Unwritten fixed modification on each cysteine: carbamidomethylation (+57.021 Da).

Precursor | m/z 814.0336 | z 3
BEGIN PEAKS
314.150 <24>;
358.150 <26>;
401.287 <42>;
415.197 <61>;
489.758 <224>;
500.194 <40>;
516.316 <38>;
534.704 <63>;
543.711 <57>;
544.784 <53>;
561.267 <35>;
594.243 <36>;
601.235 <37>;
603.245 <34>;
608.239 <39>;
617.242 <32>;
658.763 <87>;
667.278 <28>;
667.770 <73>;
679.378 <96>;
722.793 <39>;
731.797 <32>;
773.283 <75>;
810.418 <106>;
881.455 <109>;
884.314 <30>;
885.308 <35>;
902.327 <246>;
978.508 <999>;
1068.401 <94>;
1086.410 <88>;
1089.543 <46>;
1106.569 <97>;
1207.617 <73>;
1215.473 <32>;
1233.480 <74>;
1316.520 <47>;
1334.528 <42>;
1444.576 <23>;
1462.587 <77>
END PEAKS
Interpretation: YGHNEGDEPSFTQPAMYDIIR
Reliability: 99%
Modifications: none; Calculated monoisotopic mass: 2439.0801 Da; Mass error: -0.5 ppm; Explained intensity: 95%; Cleavages seen: 14 of 20; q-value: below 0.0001; From protein: oxoglutarate dehydrogenase (succinyl-transferring) (sucA, Q1CZK3); Species: Myxococcus xanthus; Precursor neutral mass: 2439.079 Da; Order taken from the database: Y1-H3, N4-E5, G6-D7, I19-R21
Annotation:
BEGIN PEAKS
314.150 <24> [unknown];
358.150 <26> [b3];
401.287 <42> [y3];
415.197 <61> [unknown];
489.758 <224> [y8++];
500.194 <40> [b9++];
516.316 <38> [y4];
534.704 <63> [b10-H2O++];
543.711 <57> [b10++];
544.784 <53> [y9-H2O++];
561.267 <35> [internal-PSFTQ];
594.243 <36> [unknown];
601.235 <37> [b5];
603.245 <34> [unknown];
608.239 <39> [b11-H2O++];
617.242 <32> [b11++];
658.763 <87> [b12-H2O++];
667.278 <28> [unknown];
667.770 <73> [b12++];
679.378 <96> [y5];
722.793 <39> [b13-H2O++];
731.797 <32> [b13++];
773.283 <75> [b7];
810.418 <106> [y6];
881.455 <109> [y7];
884.314 <30> [b8-H2O];
885.308 <35> [b8-NH3];
902.327 <246> [b8];
978.508 <999> [y8];
1068.401 <94> [b10-H2O];
1086.410 <88> [b10];
1089.543 <46> [y9-NH3];
1106.569 <97> [y9];
1207.617 <73> [y10];
1215.473 <32> [b11-H2O];
1233.480 <74> [b11];
1316.520 <47> [b12-H2O];
1334.528 <42> [b12];
1444.576 <23> [b13-H2O];
1462.587 <77> [b13]
END PEAKS

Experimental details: The sample analysed here came from Myxococcus xanthus DK 1622. Conditions of this sample: strain: DK1622 background; material: cells. For digestion, trypsin was used. Note that the data were acquired on Orbitrap Exploris 480 with HCD fragmentation.